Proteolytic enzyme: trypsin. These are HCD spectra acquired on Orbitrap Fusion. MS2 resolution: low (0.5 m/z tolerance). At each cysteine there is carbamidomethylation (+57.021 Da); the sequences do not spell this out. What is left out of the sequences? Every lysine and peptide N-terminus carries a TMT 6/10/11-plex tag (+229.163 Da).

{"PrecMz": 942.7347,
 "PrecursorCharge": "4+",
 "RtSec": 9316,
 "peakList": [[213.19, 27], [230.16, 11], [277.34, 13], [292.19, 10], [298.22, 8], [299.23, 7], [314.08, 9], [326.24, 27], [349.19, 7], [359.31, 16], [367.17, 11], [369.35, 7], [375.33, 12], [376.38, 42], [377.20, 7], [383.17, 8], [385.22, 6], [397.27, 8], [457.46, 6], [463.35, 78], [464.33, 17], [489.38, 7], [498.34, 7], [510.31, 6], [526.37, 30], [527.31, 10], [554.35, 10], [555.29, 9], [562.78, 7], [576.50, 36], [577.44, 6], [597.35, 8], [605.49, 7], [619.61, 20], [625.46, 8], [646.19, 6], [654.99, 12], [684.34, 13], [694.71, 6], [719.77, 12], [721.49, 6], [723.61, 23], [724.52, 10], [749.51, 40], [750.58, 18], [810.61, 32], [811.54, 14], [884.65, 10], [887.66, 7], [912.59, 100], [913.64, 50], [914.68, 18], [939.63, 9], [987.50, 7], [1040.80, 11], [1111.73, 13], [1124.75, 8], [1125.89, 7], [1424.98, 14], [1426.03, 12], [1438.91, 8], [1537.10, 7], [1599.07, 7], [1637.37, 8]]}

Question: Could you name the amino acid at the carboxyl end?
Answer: Lysine (K)

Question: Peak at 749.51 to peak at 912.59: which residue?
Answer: Here the gap is 163.08, a match for tyrosine (Y) with its residue mass of 163.06.

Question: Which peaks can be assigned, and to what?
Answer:
* 912.59 = b6+
* 463.35 = y2+
* 913.64 = b6+ 13C
* 376.38 = y1+
* 749.51 = b5+
* 576.50 = y3+
* 810.61 = y5+
* 723.61 = y4+
* 619.61 = b9++
* 750.58 = b5+ 13C
* 464.33 = y2+ 13C
* 359.31 = b1+
* 811.54 = y5+ 13C
* 1424.98 = y11+
* 1111.73 = y8+
* 277.34 = b3++
* 654.99 = b10++
* 375.33 = b5++
* 1426.03 = y11+ 13C
* 1040.80 = y7+
* 724.52 = y4+ 13C
* 884.65 = a6+
* 939.63 = y6+
* 1124.75 = b8+
* 1599.07 = y13+
* 1125.89 = b8+ 13C
* 377.20 = y1+ 13C
* 1537.10 = b12+
* 721.49 = a5+
* 577.44 = y3+ 13C

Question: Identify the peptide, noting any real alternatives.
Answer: EPPPVYPDLAEVVGYQWSSPSEATESFLSK - confident, 99%

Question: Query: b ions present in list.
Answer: b1, b3, b5, b6, b8, b9, b10 and b12.

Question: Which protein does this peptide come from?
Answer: Acyl-coenzyme A diphosphatase NUDT19 (NUDT19, A8MXV4), residues 223 to 252.

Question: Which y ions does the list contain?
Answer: y1, y2, y3, y4, y5, y6, y7, y8, y11 and y13.